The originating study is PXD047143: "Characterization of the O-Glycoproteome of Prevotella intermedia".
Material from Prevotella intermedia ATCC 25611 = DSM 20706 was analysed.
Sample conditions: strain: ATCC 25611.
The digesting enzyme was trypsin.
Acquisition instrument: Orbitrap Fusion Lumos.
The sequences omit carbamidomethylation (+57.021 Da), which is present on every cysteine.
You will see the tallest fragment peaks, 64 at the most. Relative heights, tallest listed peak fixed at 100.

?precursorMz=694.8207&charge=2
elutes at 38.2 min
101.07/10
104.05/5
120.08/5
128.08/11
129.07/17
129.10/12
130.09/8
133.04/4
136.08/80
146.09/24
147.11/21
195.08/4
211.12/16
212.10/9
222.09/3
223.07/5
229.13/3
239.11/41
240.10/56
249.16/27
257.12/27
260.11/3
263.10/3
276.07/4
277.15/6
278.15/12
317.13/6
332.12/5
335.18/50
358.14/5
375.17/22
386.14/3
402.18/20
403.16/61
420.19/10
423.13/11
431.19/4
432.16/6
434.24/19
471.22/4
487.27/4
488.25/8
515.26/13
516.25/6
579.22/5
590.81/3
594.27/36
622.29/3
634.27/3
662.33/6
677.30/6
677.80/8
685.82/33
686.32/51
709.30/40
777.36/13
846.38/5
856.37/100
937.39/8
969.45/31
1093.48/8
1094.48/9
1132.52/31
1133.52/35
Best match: QQYIFDCVGMK
How sure: secure, 99%
Competing matches: none
Modifications: only the fixed ones; Calculated mass: 1387.6264 Da; Backbone bonds with an ion: 9 of 10; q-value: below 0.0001; Observed mass: 1387.627 Da
Annotated peaks: y7 856.37 | immonium Y 136.08 | b3-17 403.16 | b2-17 240.10 | precursor-18^2 isotope 686.32 | y3 335.18 | b2-18 239.11 | y6 709.30 | y5 594.27 | y9 isotope 1133.52 | precursor-18^2 685.82 | y8 969.45 | y9 1132.52 | b2 257.12 | YI-28 internal 249.16 | y1 147.11 | b3-18 402.18 | y4 434.24 | b4-18 515.26 | b6-18 777.36 | y1-18 129.10 | y2 278.15 | FDC internal 423.13 | a1 101.07 | b3 420.19 | b9-18 isotope 1094.48 | y1-17 130.09 | b7-18 937.39 | b9-18 1093.48 | YI internal 277.15 | b4-17 516.25 | DCVG internal 432.16 | CVG internal 317.13 | b5-18 662.33 | immonium M 104.05 | immonium F 120.08 | immonium C(cam) 133.04 | DC internal 276.07 | FD internal 263.10 | a2 229.13 | CV internal 260.11